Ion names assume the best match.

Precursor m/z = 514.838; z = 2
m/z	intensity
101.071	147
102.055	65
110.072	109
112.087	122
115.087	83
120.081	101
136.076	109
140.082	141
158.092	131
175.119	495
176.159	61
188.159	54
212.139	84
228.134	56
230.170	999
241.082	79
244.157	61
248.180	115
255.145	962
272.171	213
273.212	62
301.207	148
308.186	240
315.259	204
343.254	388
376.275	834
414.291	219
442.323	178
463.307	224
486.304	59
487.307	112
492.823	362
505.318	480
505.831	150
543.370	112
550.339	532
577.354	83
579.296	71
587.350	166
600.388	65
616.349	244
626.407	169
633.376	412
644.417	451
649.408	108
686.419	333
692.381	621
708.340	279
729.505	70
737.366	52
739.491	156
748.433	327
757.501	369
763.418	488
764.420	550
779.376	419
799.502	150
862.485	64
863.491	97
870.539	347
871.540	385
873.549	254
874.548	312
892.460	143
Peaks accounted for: {"112.087": "immonium R-NH3", "158.092": "y1-NH3", "175.119": "y1", "230.170": "tag ion", "255.145": "y2-NH3", "272.171": "y2", "315.259": "a1", "343.254": "b1", "442.323": "b2", "486.304": "y4", "505.831": "precursor-H2O^2", "543.370": "b3", "587.350": "y5", "626.407": "b4-H2O", "644.417": "b4", "686.419": "y6", "729.505": "a5", "739.491": "b5-H2O", "757.501": "b5"}
Proposed sequence: [TMT6plex]-LVTTLPR
P(correct): 99%
Formula: C44[13C]4H86N11[15N]O12
Share of listed intensity explained: 37%
Backbone bonds with an ion: 6 of 6
Observed mass: 1027.661 Da

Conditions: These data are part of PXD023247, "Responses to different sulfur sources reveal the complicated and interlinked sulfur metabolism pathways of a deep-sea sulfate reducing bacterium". Material from Oceanidesulfovibrio marinus was analysed. Recorded for this sample: run type: fraction series; strain: CS1; material: cells. Protease used: trypsin. How were the spectra acquired? On Q Exactive Plus, using HCD.